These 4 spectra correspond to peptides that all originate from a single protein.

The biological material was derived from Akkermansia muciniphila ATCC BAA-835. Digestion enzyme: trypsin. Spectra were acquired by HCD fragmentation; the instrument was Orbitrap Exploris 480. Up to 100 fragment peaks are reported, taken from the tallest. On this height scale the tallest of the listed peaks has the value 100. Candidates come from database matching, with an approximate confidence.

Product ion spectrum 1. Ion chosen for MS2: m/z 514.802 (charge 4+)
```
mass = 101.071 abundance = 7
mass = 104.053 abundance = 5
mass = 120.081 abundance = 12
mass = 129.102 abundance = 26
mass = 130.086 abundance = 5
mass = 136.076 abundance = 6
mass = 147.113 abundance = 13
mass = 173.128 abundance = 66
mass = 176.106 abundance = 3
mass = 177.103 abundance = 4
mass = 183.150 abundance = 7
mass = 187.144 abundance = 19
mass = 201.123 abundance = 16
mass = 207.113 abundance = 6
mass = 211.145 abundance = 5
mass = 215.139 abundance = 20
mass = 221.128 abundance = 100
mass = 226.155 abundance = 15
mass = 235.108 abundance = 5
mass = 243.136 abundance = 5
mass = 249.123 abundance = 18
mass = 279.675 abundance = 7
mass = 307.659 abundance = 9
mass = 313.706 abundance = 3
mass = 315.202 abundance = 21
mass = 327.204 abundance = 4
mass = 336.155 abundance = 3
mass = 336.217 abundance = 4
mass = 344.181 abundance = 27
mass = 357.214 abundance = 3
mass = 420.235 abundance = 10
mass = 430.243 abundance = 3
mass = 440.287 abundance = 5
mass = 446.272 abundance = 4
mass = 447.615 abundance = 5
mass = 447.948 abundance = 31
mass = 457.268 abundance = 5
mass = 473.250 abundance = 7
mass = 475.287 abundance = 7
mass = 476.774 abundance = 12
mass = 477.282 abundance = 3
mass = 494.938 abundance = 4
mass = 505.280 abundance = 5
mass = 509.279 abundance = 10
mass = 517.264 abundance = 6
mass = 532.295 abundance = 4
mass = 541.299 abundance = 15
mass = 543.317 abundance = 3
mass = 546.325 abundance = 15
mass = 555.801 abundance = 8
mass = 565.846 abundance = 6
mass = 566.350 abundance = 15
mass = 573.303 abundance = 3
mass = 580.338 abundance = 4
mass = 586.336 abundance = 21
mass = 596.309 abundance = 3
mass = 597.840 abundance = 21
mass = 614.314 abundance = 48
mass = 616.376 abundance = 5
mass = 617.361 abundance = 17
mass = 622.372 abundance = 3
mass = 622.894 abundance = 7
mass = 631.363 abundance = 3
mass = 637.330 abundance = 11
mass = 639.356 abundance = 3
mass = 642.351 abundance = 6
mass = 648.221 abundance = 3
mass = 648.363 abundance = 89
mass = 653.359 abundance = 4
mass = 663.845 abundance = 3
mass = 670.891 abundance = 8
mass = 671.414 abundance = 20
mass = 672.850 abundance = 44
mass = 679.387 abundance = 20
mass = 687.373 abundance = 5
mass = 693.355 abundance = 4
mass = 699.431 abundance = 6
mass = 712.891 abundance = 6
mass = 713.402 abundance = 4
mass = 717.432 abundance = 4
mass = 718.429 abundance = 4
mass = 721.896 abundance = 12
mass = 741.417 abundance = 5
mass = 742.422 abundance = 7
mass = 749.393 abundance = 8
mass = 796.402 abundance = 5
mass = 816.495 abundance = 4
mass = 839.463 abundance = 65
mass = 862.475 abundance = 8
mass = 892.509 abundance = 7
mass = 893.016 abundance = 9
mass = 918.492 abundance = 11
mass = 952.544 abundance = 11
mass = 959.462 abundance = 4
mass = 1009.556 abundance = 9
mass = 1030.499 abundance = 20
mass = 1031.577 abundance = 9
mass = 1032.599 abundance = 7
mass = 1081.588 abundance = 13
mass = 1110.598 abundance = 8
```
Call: MNKVLIPTKLSDVAANTLK, 0.99
Labelled peaks: 839.463 [b16-H2O 2+], 129.102 [y1-H2O], 586.336 [b5], 679.387 [y13 2+], 617.361 [y6], 546.325 [y5], 147.113 [y1], 918.492 [y9], 1031.577 [y10], 670.891 [b12 2+], 475.287 [y4], 473.250 [b4], 699.431 [b6], 130.086 [y1-NH3], 104.053 [immonium M], 580.338 [y11 2+]
Likely also present: TFTLELPKPPSGEK (3+, m/z 515.28): 249.123 [b2], 517.264 [y5], 614.314 [y6], 952.544 [y9], 1081.588 [y10]

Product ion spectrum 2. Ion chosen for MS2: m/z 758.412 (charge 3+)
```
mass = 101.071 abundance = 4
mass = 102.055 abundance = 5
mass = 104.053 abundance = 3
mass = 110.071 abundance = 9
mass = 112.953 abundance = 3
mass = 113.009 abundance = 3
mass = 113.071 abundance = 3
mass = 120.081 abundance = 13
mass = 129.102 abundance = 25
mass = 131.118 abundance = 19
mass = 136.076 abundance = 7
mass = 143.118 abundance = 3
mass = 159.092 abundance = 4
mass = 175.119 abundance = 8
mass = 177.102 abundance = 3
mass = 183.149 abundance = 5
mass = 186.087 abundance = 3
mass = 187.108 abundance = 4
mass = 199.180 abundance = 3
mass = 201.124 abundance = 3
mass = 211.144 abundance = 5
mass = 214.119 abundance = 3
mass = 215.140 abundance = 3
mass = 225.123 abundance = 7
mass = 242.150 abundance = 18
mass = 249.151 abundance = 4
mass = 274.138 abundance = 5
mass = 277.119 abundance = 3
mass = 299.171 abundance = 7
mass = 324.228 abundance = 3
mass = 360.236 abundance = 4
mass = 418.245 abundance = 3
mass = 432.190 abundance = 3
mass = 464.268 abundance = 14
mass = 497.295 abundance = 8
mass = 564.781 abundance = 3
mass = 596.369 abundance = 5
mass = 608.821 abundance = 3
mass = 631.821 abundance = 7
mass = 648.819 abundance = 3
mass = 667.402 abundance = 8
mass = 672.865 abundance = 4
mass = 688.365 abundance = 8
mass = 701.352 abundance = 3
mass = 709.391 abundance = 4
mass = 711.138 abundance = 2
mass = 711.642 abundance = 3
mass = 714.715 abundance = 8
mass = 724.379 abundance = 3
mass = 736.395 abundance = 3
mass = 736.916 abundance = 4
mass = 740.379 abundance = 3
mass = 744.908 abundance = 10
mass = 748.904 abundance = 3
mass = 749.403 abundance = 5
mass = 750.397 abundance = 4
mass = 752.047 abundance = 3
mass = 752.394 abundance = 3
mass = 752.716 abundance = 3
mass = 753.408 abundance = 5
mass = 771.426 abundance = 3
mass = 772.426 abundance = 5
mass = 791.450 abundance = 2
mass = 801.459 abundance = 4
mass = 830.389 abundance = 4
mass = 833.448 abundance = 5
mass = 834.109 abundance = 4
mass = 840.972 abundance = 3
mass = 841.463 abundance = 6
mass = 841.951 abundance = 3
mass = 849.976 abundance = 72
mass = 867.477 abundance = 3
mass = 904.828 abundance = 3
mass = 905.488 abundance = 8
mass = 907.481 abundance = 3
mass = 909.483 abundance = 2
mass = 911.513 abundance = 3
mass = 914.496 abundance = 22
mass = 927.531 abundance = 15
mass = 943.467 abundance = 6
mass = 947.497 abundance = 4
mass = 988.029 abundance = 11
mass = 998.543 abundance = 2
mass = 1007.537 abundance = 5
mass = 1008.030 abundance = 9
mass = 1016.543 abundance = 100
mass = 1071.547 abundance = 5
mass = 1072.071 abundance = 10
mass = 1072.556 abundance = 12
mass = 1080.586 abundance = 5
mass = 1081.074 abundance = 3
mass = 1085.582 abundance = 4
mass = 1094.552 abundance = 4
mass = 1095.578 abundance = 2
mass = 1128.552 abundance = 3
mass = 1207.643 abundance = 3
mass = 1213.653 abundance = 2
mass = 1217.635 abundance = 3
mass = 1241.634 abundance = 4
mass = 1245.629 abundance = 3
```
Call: LQGFEPILLGYDHFLARQR, 0.99
Labelled peaks: 1016.543 [y17 2+], 849.976 [y14 2+], 914.496 [y15 2+], 242.150 [b2], 927.531 [y7], 464.268 [y7 2+], 120.081 [immonium F], 988.029 [y16 2+], 744.908 [y12 2+], 1072.071 [y18-NH3 2+], 1008.030 [y17-NH3 2+], 110.071 [immonium H], 175.119 [y1], 905.488 [y15-H2O 2+], 688.365 [y11 2+], 225.123 [b2-NH3], 299.171 [b3], 631.821 [y10 2+], 136.076 [immonium Y], 841.463 [y14-NH3 2+], 1007.537 [y17-H2O 2+], 211.144 [int PI], 102.055 [immonium E], 183.149 [int PI-CO], 101.071 [immonium Q], 801.459 [y13 2+], 736.395 [y12-NH3 2+], 840.972 [y14-H2O 2+], 324.228 [int PIL], 277.119 [int FE], 186.087 [int QG], 1213.653 [b11-H2O]

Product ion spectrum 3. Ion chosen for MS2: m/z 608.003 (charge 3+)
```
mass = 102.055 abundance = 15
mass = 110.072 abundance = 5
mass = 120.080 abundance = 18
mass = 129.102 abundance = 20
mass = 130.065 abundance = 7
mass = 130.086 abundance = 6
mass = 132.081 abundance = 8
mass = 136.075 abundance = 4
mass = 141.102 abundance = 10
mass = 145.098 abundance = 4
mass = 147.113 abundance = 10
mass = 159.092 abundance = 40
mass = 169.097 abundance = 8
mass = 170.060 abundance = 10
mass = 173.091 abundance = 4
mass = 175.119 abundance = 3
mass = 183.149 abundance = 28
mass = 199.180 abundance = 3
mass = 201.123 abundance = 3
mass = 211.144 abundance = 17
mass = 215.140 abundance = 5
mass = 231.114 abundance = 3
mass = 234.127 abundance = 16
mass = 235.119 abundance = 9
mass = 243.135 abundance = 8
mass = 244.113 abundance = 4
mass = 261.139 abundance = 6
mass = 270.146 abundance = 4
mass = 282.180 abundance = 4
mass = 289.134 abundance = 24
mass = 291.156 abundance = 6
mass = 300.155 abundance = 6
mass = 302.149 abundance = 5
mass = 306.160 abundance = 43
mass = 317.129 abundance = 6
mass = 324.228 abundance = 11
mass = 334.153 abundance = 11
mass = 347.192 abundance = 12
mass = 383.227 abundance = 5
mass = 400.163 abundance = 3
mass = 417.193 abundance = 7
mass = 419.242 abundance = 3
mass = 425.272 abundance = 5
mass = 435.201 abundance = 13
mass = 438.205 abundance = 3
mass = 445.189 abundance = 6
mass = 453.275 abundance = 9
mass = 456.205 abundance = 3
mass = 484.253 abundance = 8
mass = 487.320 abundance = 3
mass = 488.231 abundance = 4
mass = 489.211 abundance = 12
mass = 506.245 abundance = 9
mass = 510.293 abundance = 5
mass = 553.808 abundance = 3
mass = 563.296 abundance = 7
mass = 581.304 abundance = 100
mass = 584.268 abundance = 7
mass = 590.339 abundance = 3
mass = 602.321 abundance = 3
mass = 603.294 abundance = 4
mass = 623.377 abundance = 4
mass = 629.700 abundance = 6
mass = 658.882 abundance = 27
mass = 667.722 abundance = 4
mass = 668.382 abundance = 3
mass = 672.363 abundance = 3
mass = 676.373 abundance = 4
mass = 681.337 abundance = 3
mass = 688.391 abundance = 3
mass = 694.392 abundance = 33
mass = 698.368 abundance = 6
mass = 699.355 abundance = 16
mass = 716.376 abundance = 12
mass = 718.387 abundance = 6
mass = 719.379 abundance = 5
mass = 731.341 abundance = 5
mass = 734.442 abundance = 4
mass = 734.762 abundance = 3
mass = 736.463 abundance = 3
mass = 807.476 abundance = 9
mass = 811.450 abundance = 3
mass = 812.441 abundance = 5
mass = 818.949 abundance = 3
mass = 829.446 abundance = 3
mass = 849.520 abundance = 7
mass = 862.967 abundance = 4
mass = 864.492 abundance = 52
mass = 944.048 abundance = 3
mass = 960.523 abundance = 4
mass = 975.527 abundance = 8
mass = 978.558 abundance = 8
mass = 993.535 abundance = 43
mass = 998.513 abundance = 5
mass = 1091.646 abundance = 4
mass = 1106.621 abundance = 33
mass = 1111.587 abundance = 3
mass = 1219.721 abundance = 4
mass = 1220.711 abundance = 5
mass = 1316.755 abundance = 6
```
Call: WFTAPILEGLLPHAEK, 0.99
Labelled peaks: 581.304 [y5], 864.492 [y8], 993.535 [y9], 306.160 [a2], 159.092 [immonium W], 1106.621 [y10], 694.392 [y6], 183.149 [int PI-CO], 658.882 [y12 2+], 129.102 [y1-H2O], 120.080 [immonium F], 211.144 [int PI], 102.055 [immonium E], 435.201 [b3], 716.376 [b6], 347.192 [y3], 324.228 [int PIL], 334.153 [b2], 147.113 [y1], 141.102 [int AP-CO], 235.119 [int PH], 807.476 [y7], 506.245 [b4], 484.253 [y4], 243.135 [int LE], 975.527 [y9-H2O], 169.097 [int AP], 563.296 [y5-H2O], 130.065 [y2-NH3 2+], 417.193 [b3-H2O], 130.086 [y1-NH3], 1316.755 [y12], 698.368 [b6-H2O], 300.155 [int LEG], 291.156 [y5 2+], 110.072 [immonium H], 383.227 [int TAPI], 510.293 [int PILEG], 215.140 [int LE-CO], 488.231 [b4-H2O], 623.377 [int PILEGL], 603.294 [b5], 173.091 [int TA], 270.146 [int TAP], 282.180 [int API], 145.098 [int TA-CO], 676.373 [y6-H2O], 811.450 [b7-H2O], 602.321 [p-NH3 3+], 419.242 [int LPHA], 553.808 [y10 2+]

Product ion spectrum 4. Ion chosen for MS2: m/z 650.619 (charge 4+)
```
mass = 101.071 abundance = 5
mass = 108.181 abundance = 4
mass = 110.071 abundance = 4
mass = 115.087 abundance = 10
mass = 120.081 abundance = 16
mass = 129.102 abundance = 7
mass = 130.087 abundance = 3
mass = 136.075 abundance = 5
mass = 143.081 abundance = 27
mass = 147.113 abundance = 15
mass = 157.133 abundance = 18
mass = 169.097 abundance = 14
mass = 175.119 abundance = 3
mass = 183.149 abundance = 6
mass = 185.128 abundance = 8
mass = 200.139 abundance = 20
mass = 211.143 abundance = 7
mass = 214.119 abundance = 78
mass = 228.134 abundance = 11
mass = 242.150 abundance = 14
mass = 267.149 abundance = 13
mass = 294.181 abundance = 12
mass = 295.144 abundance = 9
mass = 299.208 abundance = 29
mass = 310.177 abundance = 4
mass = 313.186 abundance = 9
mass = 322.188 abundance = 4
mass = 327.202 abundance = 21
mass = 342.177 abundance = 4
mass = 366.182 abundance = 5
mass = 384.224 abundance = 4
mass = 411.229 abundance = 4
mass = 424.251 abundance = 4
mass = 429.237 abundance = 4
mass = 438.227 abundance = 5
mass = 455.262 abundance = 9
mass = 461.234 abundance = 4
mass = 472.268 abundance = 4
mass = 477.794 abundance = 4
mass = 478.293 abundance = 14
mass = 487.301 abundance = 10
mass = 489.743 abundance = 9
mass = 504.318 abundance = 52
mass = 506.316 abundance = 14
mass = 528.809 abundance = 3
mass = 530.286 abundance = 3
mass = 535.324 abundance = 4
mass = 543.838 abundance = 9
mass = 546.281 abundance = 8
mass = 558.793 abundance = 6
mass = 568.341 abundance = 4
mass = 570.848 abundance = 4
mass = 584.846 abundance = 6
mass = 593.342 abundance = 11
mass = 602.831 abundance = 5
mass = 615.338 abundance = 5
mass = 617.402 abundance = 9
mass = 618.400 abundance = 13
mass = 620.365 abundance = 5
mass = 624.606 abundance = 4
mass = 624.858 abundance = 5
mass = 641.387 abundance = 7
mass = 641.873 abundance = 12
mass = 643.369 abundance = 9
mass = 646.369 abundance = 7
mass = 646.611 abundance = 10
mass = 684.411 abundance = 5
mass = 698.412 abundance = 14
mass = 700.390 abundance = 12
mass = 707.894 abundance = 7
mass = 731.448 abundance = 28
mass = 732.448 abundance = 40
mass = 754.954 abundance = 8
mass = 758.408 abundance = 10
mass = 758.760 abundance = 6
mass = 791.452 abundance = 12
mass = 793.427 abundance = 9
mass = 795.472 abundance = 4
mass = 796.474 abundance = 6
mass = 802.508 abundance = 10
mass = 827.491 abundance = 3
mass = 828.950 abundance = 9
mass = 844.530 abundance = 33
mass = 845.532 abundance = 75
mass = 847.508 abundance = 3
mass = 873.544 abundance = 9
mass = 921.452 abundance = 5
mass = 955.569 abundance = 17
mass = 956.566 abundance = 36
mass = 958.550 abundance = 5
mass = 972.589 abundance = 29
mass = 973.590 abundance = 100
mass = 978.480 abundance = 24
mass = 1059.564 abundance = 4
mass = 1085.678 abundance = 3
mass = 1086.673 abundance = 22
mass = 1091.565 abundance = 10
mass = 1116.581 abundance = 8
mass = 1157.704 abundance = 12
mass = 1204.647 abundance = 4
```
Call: NLVKRLQGFEPILLGYDHFLAR, 0.99
Labelled peaks: 299.208 [a3], 978.480 [y8], 327.202 [b3], 200.139 [a2], 120.081 [immonium F], 698.412 [b12 2+], 506.316 [y4], 791.452 [y20 3+], 641.873 [b11 2+], 593.342 [b10 2+], 228.134 [b2], 758.408 [y6], 1091.565 [y9], 489.743 [y8 2+], 643.369 [y5], 546.281 [y9 2+], 754.954 [b13 2+], 707.894 [y12 2+], 646.369 [p-NH3 4+], 602.831 [y10 2+], 921.452 [y7], 101.071 [immonium Q], 136.075 [immonium Y], 322.188 [y5 2+], 1204.647 [y10], 110.071 [immonium H], 472.268 [y12 3+], 461.234 [y7 2+], 310.177 [b3-NH3], 175.119 [y1]
Likely also present: AAAIQLNLPLFK (2+, m/z 649.90): 143.081 [b2], 147.113 [y1], 214.119 [b3], 294.181 [y2], 455.262 [b5], 504.318 [y4], 617.402 [y5], 731.448 [y6], 795.472 [b8], 844.530 [y7], 972.589 [y8], 1085.678 [y9]

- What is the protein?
  D-3-phosphoglycerate dehydrogenase (Amuc_0705, B2UQ07).

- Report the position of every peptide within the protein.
  MNKVLIPTKLSDVAANTLK (1-19), NLVKRLQGFEPILLGYDHFLAR (153-174), LQGFEPILLGYDHFLARQR (158-176), WFTAPILEGLLPHAEK (358-373).

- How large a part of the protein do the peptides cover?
  59 of 523 residues (11%).